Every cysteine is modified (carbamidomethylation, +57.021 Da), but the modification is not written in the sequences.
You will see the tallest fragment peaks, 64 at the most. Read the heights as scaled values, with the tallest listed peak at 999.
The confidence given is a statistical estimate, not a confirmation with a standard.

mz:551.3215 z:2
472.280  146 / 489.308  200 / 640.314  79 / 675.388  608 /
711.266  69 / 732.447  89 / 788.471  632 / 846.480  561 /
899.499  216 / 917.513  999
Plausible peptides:
1) ALELWQTLK [99%]
Modified residues: none
Molecular formula: C52H84N12O14
Theoretical neutral mass: 1100.6230 Da
Share of listed intensity explained: 78%
Backbone bonds with an ion: 4 of 8
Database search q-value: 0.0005
Matched peaks: 472.280 (y4-NH3), 489.308 (y4), 675.388 (y5), 788.471 (y6), 899.499 (y7-H2O), 917.513 (y7)

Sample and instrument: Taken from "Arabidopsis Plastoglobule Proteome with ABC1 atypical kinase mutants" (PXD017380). Material from Arabidopsis thaliana was analysed. Proteolysis was carried out with trypsin. Acquisition was done on Q Exactive.